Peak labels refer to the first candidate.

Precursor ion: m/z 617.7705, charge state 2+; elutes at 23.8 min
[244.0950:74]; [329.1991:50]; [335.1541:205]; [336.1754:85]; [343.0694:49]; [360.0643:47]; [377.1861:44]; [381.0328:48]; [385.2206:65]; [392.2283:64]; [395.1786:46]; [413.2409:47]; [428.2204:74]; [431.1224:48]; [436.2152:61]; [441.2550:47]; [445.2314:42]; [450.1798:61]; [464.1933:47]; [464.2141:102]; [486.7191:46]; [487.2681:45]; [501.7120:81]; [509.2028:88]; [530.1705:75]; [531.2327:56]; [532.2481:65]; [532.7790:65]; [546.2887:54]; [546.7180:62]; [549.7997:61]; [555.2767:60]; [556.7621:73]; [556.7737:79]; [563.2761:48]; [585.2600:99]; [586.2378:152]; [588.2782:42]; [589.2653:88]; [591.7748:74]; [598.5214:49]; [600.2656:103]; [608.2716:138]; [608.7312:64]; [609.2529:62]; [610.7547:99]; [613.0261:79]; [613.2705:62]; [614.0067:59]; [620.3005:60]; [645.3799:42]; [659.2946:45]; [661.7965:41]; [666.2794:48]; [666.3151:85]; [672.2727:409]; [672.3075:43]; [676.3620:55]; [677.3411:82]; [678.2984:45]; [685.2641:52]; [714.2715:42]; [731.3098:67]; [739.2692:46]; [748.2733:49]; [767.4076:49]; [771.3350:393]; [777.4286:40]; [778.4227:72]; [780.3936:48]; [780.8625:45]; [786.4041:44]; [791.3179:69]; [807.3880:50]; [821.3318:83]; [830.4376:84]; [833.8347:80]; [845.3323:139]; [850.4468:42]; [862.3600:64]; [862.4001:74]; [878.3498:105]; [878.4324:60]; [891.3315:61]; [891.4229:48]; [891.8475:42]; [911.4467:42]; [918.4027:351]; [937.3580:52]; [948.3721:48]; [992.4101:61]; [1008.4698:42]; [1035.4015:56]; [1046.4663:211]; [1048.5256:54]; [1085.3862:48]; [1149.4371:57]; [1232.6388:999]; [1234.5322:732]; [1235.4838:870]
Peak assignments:
y5	672.2727
y6	771.3350
y7	918.4027
y9	1046.4663
b5	464.2141
y4	509.2028
Suggested sequence: TSGAFVYDC(cam)SK
Reliability: confident
Chemical formula: C53H79N13O19S; Bonds covered: 5 of 10; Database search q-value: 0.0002; Protein: Forkhead box protein C1 (FOXC1, Q12948); Residues: 542-552; Organism: Homo sapiens

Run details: The sample analysed here came from Homo sapiens. Digestion protease: trypsin.